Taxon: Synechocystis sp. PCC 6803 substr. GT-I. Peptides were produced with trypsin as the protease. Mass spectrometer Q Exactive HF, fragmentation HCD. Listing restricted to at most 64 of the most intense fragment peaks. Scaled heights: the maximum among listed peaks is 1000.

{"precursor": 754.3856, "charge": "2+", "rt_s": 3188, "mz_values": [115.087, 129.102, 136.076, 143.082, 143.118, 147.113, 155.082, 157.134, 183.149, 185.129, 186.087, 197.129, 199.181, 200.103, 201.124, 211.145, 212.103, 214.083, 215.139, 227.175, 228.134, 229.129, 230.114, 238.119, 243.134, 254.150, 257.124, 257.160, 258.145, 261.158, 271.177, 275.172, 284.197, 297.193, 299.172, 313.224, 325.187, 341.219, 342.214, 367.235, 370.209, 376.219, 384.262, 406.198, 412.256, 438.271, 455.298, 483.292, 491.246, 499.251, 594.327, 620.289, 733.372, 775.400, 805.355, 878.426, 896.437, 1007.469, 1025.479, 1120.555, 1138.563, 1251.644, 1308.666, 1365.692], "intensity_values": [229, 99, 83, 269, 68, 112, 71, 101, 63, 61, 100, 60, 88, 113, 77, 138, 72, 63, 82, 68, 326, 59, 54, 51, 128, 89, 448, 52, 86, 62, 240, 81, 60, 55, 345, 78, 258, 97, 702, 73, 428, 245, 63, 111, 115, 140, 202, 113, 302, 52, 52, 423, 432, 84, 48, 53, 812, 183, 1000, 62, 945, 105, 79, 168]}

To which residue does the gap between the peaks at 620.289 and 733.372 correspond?
The residue mass of leucine or isoleucine (L/I) is 113.084, which matches the gap of 113.083.

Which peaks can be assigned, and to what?
147.113	y1
275.172	y2
376.219	y3
491.246	y4
620.289	y5
733.372	y6
896.437	y7
1025.479	y8
1138.563	y9
1251.644	y10
1308.666	y11
1365.692	y12
143.082	b2
200.103	b3
257.124	b4
370.209	b5
483.292	b6
775.400	b8
129.102	y1-H2O
257.160	y2-H2O
258.145	y2-NH3
878.426	y7-H2O
1007.469	y8-H2O
1120.555	y9-H2O
594.327	b7-H2O
115.087	a2
229.129	a4
342.214	a5
455.298	a6
186.087	int AGG
199.181	int LL-CO
212.103	int TQ-H2O
215.139	int LE-CO
227.175	int LL
228.134	int GGL
230.114	int TQ
243.134	int LE
284.197	int GLL
299.172	int AGGL
341.219	int GGLL
406.198	int LEY
136.076	imm(Y)

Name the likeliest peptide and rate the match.
AAGGLLEYIEDTQK
Confidence: 0.99

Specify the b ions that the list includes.
b2, b3, b4, b5, b6 and b8.

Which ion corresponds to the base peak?
m/z 1025.479, ion y8, the last 8 residues (EYIEDTQK), charge 1+.

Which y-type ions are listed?
y1, y2, y3, y4, y5, y6, y7, y8, y9, y10, y11 and y12.

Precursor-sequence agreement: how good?
From the calculated m/z, 754.3856, an error of 0.0 ppm follows.